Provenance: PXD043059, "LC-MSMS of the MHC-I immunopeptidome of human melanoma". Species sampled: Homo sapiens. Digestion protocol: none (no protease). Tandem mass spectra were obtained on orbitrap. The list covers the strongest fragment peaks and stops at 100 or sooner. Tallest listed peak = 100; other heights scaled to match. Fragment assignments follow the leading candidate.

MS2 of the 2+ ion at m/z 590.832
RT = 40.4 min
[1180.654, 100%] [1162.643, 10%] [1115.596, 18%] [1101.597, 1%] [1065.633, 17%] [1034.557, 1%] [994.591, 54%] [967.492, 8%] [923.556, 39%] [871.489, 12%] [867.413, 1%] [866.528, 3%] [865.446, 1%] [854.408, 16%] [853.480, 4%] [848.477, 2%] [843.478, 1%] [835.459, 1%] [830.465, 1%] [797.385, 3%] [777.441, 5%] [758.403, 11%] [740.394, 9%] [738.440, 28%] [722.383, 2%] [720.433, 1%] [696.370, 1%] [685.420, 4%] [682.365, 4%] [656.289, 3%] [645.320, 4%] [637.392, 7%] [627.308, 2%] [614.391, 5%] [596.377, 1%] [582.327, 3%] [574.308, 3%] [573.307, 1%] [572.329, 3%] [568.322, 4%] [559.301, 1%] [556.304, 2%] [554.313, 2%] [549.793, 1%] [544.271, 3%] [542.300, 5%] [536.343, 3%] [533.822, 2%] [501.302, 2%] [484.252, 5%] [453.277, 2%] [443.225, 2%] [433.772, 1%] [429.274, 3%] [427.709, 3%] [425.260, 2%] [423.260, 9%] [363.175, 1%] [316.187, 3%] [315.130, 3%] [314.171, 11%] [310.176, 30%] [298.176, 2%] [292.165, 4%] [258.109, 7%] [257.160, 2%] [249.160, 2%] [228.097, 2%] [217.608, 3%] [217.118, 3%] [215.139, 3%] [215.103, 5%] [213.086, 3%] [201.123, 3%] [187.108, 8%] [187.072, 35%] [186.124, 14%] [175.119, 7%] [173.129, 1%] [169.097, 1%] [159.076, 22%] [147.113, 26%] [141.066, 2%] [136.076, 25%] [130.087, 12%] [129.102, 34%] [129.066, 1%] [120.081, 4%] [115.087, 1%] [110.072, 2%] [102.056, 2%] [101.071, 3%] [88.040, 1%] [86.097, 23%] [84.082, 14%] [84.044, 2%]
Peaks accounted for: y1 +K (147.113), y2 +Y (310.176), y3 +L (423.260), y4 +I (536.343), y5 +T (637.392), y6 +T (738.440), y7 +K (866.528), y7++ (433.772), y8 +G (923.556), y9 +A (994.591), y10 +A (1065.633), b2 +DA (187.072), b3 +A (258.109), b4 +G (315.130), b5 +K (443.225), b6 +T (544.271), b7 +T (645.320), b8 +I (758.403), b9 +L (871.489), b10 +Y (1034.557), y1-H2O (129.102), y1-NH3 (130.087), y2-H2O (292.165), y6-H2O (720.433), y7-NH3++ (425.260), y8-H2O++ (453.277), b7-H2O (627.308), b8-H2O (740.394), b9-H2O (853.480), a1 (88.040), a2 (159.076), parent (1180.654), internal AG-CO (101.071), internal AG (129.066), internal GK (186.124), internal TI (215.139), internal AGK (257.160), internal TTI-H2O (298.176), internal TTI (316.187), internal TTIL (429.274), Imm-K-NH3 (84.082), Imm-L/I (86.097), Imm-Y (136.076)
Suggested sequence: DAAGKTTILYK (confident)
Mods: none
Bonds covered: 10 of 10
Precursor neutral mass: 1179.649 Da
Residues whose order the peaks leave open: none